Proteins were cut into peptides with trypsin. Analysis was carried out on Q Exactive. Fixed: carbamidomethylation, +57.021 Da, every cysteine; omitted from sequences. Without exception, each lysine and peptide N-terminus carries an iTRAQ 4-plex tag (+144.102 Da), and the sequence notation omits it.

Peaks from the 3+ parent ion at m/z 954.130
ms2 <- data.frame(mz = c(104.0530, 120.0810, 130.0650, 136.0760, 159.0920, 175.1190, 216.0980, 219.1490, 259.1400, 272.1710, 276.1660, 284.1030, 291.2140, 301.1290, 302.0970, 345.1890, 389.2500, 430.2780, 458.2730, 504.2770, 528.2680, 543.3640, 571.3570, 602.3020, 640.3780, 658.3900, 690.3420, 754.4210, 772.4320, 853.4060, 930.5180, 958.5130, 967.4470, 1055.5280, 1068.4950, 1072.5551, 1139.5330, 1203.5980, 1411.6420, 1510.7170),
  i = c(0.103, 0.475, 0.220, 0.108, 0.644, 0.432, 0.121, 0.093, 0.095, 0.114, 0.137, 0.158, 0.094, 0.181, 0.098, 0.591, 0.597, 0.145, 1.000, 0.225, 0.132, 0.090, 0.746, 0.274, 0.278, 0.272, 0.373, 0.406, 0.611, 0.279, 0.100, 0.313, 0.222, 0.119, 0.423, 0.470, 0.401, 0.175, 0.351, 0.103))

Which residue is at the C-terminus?
Arginine, R.

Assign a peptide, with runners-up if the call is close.
AEILSNWNMFVGSQATNYGEDLTR
Match confidence: 99%
Also possible: nothing close

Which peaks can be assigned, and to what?
ion	m/z
y1	175.1190
y2	276.1660
y3	389.2500
y4	504.2770
y6	690.3420
y7	853.4060
y8	967.4470
y9	1068.4950
y10	1139.5330
y13	1411.6420
y14	1510.7170
b2	345.1890
b3	458.2730
b4	571.3570
b5	658.3900
b6	772.4320
b7	958.5130
b8	1072.5551
b9	1203.5980
y2-NH3	259.1400
b5-H2O	640.3780
b6-H2O	754.4210
b8-NH3	1055.5280
a3	430.2780
a4	543.3640
a7	930.5180
int(SQ)	216.0980
int(NW)	301.1290
int(GED)	302.0970
imm(M)	104.0530
imm(F)	120.0810
imm(Y)	136.0760
imm(W)	159.0920

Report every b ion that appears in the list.
b2, b3, b4, b5, b6, b7, b8 and b9.

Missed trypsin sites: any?
It has none.

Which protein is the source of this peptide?
Reticulocalbin-3 (Rcn3, Q8BH97), residues 300 to 323.